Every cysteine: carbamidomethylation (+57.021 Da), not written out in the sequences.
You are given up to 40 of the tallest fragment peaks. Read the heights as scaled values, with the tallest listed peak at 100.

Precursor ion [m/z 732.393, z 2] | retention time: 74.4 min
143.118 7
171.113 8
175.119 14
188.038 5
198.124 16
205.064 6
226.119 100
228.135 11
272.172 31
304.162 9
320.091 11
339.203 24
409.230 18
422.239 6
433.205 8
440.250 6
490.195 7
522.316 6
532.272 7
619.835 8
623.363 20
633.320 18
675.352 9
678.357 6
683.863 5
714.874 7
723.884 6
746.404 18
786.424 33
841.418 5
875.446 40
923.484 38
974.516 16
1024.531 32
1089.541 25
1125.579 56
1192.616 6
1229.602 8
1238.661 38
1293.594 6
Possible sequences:
#1 PQITTHYTIHPR [very high]
Molecular formula: C66H102N20O18 | Protein: Electron transfer flavoprotein-ubiquinone oxidoreductase, mitochondrial (Etfdh, Q6UPE1) | Taxon: Rattus norvegicus | Observed mass: 1462.771 Da | Termini: one end was not made by the enzyme
Peak identities: 175.12 -> y1, 272.17 -> y2, 409.23 -> y3, 522.32 -> y4, 623.36 -> y5, 786.42 -> y6, 923.48 -> y7, 1024.53 -> y8, 1125.58 -> y9, 1238.66 -> y10, 619.84 -> y10++, 683.86 -> y11++, 226.12 -> b2, 339.20 -> b3, 440.25 -> b4, 678.36 -> b6, 841.42 -> b7, 1192.62 -> b10, 675.35 -> y11-NH3++, 422.24 -> b4-H2O, 198.12 -> a2, 723.88 -> parent-NH3++

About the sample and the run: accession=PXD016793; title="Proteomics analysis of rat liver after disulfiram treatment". The sample was sourced from Rattus norvegicus. Experimental condition: strain: Sprague-Dawley; material: liver; treatment: none (standard diet alone); dose: 0 mg/kg body weight; medium: standard diet; time: 12 weeks. Peptides were produced with trypsin as the protease. MS/MS on Q Exactive, fragmentation by HCD.